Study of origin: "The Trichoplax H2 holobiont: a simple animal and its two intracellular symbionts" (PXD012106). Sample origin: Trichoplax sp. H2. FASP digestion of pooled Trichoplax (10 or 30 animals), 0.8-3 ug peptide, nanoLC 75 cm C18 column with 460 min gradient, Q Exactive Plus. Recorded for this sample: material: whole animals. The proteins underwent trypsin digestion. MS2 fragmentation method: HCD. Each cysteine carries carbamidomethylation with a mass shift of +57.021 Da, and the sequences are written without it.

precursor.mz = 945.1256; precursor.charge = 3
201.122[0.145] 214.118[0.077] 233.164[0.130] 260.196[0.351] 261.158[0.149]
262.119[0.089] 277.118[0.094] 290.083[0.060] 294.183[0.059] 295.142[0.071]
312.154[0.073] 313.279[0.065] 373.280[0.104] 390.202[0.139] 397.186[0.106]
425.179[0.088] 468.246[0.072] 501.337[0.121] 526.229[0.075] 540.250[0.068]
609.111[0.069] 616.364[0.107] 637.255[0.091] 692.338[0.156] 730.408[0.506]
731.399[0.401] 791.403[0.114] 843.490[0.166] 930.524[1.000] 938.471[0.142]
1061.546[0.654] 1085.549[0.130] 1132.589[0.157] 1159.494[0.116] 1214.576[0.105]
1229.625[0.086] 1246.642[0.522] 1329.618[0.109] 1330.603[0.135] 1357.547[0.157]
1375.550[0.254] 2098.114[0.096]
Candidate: GFGYTEFEDLESLVNAMSLNDQLLK (confidence 99%)
Chemical formula: C126H193N29O43S | Intensity explained: 56% | Residues whose order the peaks leave open: G1-G3, E6-L10, E11-V14, A16-M17, L24-K25
Fragment ions: y2+ at 260.196 | y3+ at 373.280 | y4+ at 501.337 | y5+ at 616.364 | y6+ at 730.408 | y7+ at 843.490 | y8+ at 930.524 | y10+ at 1132.589 | y11+ at 1246.642 | b3+ at 262.119 | b4+ at 425.179 | b5+ at 526.229 | b10+ at 1159.494 | y11-NH3+ at 1229.625 | b6-H2O+ at 637.255 | b12-H2O+ at 1357.547 | a4+ at 397.186 | int(SL) at 201.122 | int(VN) at 214.118 | int(EF) at 277.118